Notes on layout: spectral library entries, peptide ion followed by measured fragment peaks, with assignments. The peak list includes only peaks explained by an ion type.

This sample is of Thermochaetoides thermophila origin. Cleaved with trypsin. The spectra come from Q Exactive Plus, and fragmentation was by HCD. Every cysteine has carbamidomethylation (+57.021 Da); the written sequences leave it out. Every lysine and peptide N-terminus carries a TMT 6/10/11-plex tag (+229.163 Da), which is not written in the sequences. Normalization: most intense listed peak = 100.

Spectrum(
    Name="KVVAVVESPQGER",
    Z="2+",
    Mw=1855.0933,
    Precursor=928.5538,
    msms=[
    (175.118,45,"y1"),
    (226.118,9,"PQ internal"),
    (230.169,41,"whole tag"),
    (361.181,7,"y3"),
    (412.181,5,"PQGE internal"),
    (527.872,10,"b6^2"),
    (559.433,14,"a1"),
    (569.266,19,"y5-NH3"),
    (586.293,22,"y5"),
    (587.426,73,"b1"),
    (592.392,17,"b7^2"),
    (626.904,8,"b8-H2O^2"),
    (635.910,17,"b8^2"),
    (656.298,9,"y6-NH3"),
    (658.501,16,"a2"),
    (673.324,100,"y6"),
    (686.495,42,"b2"),
    (748.464,9,"b10^2"),
    (757.569,6,"a3"),
    (785.563,37,"b3"),
    (802.364,17,"y7"),
    (828.607,7,"a4"),
    (841.491,10,"b12^2"),
    (856.601,38,"b4"),
    (901.437,29,"y8"),
    (919.547,30,"precursor-H2O^2"),
    (920.044,78,"precursor-NH3^2"),
    (955.668,42,"b5"),
    (1000.502,25,"y9"),
    (1054.736,36,"b6"),
    (1071.541,42,"y10"),
    (1155.788,7,"a7"),
    (1170.609,57,"y11"),
    (1183.778,80,"b7"),
    (1242.822,7,"a8"),
    (1269.673,67,"y12"),
    (1270.815,34,"b8"),
    (1681.987,11,"b12")
]
)
Posterior probability: 99%

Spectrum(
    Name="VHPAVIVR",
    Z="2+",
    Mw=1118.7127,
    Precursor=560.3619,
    msms=[
    (110.071,9,"H immonium"),
    (158.091,3,"y1-NH3"),
    (169.097,4,"PA internal"),
    (175.118,51,"y1"),
    (213.159,4,"VI internal"),
    (230.170,54,"whole tag"),
    (235.118,3,"HP internal"),
    (257.160,9,"y2-NH3"),
    (268.165,6,"PAV internal"),
    (301.243,42,"a1"),
    (317.696,31,"b4^2"),
    (327.718,4,"y6^2"),
    (329.237,66,"b1"),
    (367.230,48,"b5^2"),
    (370.244,6,"y3-NH3"),
    (381.249,7,"PAVI internal"),
    (387.271,4,"y3"),
    (396.246,9,"y7^2"),
    (423.773,10,"b6^2"),
    (438.302,13,"a2"),
    (466.296,49,"b2"),
    (473.307,4,"b7^2"),
    (480.318,4,"PAVIV internal"),
    (486.337,4,"y4"),
    (551.852,7,"precursor-NH3^2"),
    (557.374,5,"y5"),
    (634.386,10,"b4"),
    (637.402,7,"y6-NH3"),
    (654.428,95,"y6"),
    (705.457,4,"a5"),
    (733.455,27,"b5"),
    (774.466,3,"y7-NH3"),
    (791.487,100,"y7"),
    (818.544,3,"a6"),
    (846.538,25,"b6"),
    (917.606,4,"a7"),
    (945.610,17,"b7")
]
)
Posterior probability: 99%

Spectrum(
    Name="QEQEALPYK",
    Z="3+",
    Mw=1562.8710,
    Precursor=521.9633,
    msms=[
    (101.071,2,"Q immonium"),
    (102.055,5,"E immonium"),
    (230.170,14,"whole tag"),
    (233.128,8,"PY-CO internal"),
    (258.108,2,"EQ internal"),
    (261.123,2,"PY internal"),
    (318.699,33,"y3^2"),
    (358.228,9,"b1"),
    (376.275,36,"y1"),
    (487.271,15,"b2"),
    (539.338,43,"y2"),
    (615.330,22,"b3"),
    (636.391,100,"y3"),
    (716.377,5,"a4"),
    (744.372,50,"b4"),
    (749.476,4,"y4"),
    (787.415,7,"a5"),
    (815.409,57,"b5"),
    (900.499,3,"a6"),
    (928.494,9,"b6")
]
)
Posterior probability: 99%

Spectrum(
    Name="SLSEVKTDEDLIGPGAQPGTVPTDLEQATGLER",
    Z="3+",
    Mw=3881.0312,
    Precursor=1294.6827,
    msms=[
    (155.081,8,"GP internal"),
    (175.119,7,"y1"),
    (226.118,5,"QP internal"),
    (230.169,13,"whole tag"),
    (238.117,6,"PGT-H2O internal"),
    (256.128,8,"PGT internal"),
    (283.139,6,"QPG internal"),
    (317.200,8,"b1"),
    (354.176,12,"PGAQ internal"),
    (355.197,6,"PGTV internal"),
    (474.265,5,"y4"),
    (551.846,5,"b6^2"),
    (575.313,5,"y5"),
    (646.357,12,"b4"),
    (659.883,34,"b8^2"),
    (665.333,6,"y12^2"),
    (724.404,5,"b9^2"),
    (745.429,7,"b5"),
    (774.412,13,"y7"),
    (781.918,95,"b10^2"),
    (782.419,100,"b10^2 iso1"),
    (838.460,59,"b11^2"),
    (842.427,9,"y16^2"),
    (842.934,13,"y16^2 iso1"),
    (895.001,51,"b12^2"),
    (895.503,69,"b12^2 iso1"),
    (897.953,5,"y17-NH3^2"),
    (903.450,6,"y8"),
    (923.512,30,"b13^2"),
    (924.013,43,"b13^2 iso1"),
    (1000.550,21,"b15^2"),
    (1016.534,22,"y9"),
    (1036.068,24,"b16^2"),
    (1036.569,37,"b16^2 iso1"),
    (1100.096,32,"b17^2"),
    (1100.598,59,"b17^2 iso1"),
    (1318.759,6,"b8"),
    (1329.661,62,"y12"),
    (1428.726,8,"y13"),
    (1562.827,8,"b10"),
    (1675.911,5,"b11"),
    (1683.855,19,"y16"),
    (1684.855,28,"y16 iso1")
]
)
Posterior probability: 99%